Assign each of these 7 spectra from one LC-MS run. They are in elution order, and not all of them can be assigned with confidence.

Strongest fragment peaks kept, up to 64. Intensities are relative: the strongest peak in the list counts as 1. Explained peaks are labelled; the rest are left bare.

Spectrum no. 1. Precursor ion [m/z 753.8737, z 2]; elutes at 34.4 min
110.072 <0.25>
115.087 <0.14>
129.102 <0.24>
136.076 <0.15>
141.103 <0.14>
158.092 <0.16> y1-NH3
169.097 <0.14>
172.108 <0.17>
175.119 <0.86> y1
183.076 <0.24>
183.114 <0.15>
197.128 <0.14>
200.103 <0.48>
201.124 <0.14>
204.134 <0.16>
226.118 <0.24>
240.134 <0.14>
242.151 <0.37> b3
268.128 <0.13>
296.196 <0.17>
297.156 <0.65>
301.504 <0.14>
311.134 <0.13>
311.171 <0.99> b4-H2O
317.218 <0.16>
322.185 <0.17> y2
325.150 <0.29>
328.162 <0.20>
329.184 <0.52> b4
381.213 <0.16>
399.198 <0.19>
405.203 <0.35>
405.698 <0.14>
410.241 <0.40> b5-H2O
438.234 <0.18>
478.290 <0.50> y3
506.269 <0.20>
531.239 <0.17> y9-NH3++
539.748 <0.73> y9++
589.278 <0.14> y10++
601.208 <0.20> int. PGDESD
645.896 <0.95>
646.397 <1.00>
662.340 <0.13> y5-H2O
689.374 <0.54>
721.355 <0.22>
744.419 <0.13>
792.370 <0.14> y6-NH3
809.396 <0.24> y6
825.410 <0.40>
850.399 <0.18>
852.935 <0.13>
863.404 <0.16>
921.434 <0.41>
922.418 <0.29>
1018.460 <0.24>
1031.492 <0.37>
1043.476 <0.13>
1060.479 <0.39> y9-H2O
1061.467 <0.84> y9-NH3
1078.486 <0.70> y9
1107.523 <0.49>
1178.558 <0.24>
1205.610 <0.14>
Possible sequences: {"GALSVPGDESDRFR as its M+1 isotope": "99%"}
PTMs: none | Chemical formula: C63H100N20O23 | Taxon: Streptomyces peucetius

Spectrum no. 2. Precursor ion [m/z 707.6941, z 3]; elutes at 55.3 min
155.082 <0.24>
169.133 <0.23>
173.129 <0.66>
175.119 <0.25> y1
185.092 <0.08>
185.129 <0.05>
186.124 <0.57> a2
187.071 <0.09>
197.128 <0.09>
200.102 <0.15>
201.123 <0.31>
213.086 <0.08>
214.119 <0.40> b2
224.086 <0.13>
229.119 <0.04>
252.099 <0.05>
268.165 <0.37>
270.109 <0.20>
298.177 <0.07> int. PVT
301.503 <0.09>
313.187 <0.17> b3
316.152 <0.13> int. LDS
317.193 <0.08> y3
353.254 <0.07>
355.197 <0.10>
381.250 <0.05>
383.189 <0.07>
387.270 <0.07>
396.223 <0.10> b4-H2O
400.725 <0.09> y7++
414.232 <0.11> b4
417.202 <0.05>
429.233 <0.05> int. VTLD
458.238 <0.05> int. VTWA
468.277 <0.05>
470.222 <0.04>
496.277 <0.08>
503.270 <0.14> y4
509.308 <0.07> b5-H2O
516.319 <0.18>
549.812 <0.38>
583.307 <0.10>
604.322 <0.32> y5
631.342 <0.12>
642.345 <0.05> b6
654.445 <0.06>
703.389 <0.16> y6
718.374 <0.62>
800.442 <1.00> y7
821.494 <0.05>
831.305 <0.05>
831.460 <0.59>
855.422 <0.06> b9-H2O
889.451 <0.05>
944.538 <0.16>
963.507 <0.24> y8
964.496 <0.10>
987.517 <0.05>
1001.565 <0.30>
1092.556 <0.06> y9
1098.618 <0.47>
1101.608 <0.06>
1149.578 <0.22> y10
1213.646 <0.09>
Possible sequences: {"[+57.0215]-GVVTLDSSGVGEYPVTWAAR": "70%", "anything else": "30%"}

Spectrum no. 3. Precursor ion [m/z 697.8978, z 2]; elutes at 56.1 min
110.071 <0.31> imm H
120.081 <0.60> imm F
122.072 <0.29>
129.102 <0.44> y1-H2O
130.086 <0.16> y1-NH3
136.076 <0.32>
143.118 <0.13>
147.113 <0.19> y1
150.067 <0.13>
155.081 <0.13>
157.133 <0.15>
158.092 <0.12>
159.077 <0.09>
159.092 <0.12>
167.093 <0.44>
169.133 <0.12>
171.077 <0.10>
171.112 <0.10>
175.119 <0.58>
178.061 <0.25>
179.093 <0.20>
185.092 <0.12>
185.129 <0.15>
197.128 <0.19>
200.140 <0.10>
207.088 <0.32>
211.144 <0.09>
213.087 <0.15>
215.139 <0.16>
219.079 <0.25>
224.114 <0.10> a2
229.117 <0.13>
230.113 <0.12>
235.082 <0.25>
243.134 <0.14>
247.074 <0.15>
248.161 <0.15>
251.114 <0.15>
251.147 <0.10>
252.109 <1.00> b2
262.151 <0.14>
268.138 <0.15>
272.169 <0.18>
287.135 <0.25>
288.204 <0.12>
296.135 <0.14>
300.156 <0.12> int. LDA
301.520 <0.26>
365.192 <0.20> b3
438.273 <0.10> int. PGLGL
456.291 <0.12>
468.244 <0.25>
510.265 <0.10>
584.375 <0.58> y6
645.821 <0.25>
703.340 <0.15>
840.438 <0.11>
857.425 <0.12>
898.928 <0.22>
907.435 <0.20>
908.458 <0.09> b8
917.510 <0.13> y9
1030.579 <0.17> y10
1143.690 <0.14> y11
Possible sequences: {"GH[+57.0215]LLDAFPGLGLK": "40%", "[+57.0215]-GHLLDAFPGLGLK": "30%", "anything else": "30%"}

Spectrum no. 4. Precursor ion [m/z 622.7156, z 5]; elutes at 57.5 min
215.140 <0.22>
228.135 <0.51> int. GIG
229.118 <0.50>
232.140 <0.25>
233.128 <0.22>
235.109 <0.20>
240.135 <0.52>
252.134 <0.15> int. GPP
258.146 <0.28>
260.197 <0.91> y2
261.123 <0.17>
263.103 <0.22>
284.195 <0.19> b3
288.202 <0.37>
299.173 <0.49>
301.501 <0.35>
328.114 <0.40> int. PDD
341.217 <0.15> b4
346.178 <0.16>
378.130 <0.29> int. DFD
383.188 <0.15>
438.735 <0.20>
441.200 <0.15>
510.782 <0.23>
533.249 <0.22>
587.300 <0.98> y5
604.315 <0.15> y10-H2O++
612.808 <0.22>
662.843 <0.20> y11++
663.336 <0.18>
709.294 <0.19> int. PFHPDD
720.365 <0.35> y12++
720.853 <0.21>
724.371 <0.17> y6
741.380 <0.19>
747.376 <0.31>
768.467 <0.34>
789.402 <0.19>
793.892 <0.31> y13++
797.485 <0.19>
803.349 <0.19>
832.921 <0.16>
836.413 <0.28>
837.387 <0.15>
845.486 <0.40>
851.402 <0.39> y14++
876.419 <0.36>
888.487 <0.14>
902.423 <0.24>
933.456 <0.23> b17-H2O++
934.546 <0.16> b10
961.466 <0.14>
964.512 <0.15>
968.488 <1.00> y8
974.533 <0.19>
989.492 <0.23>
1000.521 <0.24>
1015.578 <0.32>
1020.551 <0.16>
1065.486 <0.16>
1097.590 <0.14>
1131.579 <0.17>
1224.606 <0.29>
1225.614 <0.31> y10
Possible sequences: {"LGIGPPVKDGFYYDFDVEKPFHPDDLK as its M+1 isotope": "90%"}
PTMs: none | Chemical formula: C148H210N32O42 | Taxon: Streptomyces peucetius

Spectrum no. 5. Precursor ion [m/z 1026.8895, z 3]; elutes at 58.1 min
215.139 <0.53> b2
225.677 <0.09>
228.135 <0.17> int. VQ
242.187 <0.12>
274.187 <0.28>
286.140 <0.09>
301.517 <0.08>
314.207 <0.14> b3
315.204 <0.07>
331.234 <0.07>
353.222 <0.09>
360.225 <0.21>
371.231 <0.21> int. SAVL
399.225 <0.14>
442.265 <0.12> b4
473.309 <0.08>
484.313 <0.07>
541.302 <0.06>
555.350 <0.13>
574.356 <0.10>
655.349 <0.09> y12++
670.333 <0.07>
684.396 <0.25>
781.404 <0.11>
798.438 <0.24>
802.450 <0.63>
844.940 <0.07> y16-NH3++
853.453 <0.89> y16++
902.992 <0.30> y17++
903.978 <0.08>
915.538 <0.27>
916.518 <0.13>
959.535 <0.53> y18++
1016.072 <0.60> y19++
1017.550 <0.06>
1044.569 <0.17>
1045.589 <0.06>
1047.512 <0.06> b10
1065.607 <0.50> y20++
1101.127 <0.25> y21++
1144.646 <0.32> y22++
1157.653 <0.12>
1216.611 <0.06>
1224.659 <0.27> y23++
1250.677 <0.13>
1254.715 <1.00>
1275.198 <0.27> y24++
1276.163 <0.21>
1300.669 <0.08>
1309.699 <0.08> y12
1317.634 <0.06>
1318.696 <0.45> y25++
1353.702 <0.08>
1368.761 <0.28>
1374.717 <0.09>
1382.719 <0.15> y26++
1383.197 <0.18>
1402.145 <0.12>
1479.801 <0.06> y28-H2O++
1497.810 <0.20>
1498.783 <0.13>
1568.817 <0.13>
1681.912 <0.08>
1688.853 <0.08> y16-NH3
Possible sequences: {"TLVQSTC[+57.0215]SAVLLVPGLEGARPEQLSPQAR as its M+1 isotope": "90%"}
PTMs: carbamidomethylation on C7 | Chemical formula: C132H225N39O43S

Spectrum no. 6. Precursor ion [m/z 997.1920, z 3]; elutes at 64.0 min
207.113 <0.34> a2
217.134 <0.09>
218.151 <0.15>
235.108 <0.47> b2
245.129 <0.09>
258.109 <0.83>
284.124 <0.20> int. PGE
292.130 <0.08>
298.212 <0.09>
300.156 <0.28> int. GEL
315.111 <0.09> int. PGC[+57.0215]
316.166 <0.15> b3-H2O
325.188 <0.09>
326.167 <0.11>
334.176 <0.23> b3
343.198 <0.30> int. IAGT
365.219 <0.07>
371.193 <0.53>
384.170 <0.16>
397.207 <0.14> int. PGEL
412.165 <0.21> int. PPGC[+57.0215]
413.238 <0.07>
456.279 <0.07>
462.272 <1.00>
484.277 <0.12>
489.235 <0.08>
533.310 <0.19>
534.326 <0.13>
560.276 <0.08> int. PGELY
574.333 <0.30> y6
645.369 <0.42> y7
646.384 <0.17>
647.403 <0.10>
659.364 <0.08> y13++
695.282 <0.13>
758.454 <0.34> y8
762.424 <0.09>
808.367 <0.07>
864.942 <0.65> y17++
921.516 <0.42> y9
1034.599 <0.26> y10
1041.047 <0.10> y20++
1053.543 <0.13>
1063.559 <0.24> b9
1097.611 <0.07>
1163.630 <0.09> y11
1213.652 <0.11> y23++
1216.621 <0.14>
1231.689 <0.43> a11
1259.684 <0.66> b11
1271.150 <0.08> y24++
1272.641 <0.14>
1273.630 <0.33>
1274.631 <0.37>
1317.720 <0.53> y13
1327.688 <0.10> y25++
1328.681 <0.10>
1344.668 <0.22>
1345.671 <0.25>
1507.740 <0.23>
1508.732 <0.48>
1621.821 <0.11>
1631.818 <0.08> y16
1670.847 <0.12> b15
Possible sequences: {"AYVLDTMLRPVPPGC[+57.0215]PGELYIAGTGLAR as its M+2 isotope": "99%"}
PTMs: carbamidomethylation on C15 | Chemical formula: C134H215N35O38S2 | Taxon: Streptomyces peucetius

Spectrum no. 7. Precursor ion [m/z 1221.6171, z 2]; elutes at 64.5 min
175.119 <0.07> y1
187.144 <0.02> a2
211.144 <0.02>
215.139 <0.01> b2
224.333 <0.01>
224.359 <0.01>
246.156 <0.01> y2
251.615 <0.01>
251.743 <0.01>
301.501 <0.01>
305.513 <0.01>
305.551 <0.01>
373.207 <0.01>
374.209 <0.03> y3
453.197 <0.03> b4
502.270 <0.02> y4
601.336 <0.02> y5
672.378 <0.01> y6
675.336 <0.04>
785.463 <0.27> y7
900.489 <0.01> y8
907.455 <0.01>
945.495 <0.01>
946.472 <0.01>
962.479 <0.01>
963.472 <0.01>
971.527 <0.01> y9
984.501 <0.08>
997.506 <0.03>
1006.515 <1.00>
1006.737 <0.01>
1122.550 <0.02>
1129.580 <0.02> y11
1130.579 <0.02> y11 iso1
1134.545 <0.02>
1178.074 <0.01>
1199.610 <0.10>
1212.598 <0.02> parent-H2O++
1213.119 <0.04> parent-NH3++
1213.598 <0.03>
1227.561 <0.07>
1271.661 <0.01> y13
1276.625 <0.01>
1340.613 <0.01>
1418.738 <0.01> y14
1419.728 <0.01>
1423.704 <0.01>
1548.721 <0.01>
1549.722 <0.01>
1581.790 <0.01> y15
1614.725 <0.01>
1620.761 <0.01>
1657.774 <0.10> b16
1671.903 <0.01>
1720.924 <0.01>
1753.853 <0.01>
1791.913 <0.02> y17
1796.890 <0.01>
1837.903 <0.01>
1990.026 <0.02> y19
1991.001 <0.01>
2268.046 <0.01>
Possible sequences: {"TLTDPTPLYFAAGTADLAVQQAR with a sodium ion in place of a proton (+21.982 Da) (unlocalised)": "90%"}
Taxon: Streptomyces peucetius

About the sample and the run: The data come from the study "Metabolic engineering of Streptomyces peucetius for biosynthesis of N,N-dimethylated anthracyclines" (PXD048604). This one is from Streptomyces peucetius subsp. caesius. Protein cleavage by trypsin. Instrument: Q Exactive HF; fragmentation: HCD.